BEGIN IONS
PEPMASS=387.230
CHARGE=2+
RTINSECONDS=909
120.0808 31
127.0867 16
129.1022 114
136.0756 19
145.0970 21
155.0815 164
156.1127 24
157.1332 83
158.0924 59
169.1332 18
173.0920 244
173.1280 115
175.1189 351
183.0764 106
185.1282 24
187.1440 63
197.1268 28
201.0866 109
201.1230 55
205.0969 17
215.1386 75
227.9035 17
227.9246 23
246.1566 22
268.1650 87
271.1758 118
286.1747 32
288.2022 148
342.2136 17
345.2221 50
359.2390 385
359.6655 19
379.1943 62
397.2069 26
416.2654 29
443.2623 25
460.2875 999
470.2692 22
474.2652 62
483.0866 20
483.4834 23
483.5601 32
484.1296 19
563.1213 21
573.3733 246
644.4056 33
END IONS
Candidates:
1. EAITAIR (confidence 99%)
Mods: none
Theoretical neutral mass: 772.4443 Da
Explained intensity: 74%
Backbone bonds with an ion: 6 of 6
Species: Escherichia coli
Residues the ladder does not order: none
What each peak is: 157.1332 int(AI-CO), 158.0924 y1-NH3, 173.0920 a2, 175.1189 y1, 183.0764 b2-H2O, 185.1282 int(AI), 187.1440 int(IT-CO), 197.1268 int(IT-H2O), 201.0866 b2, 215.1386 int(IT), 271.1758 y2-NH3, 286.1747 a3, 288.2022 y2, 342.2136 y3-NH3, 359.2390 y3, 397.2069 b4-H2O, 443.2623 y4-NH3, 460.2875 y4, 573.3733 y5, 644.4056 y6

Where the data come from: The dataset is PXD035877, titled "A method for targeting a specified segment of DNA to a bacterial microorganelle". The sample was taken from Escherichia coli. The sample: strain: JW0336 (Keio collection, lacI deletion); material: affinity-purified Pdu microcompartments; treatment: L-arabinose induction; dose: 0.4% L-arabinose; time: 1 h induction; medium: M9 minimal medium with 0.2% glucose; extract: SDS-PAGE gel band tryptic digest; method: nanoLC C18, solariX XR FT-ICR, HCD MS/MS. Protease: trypsin. MS2 fragmentation method: HCD.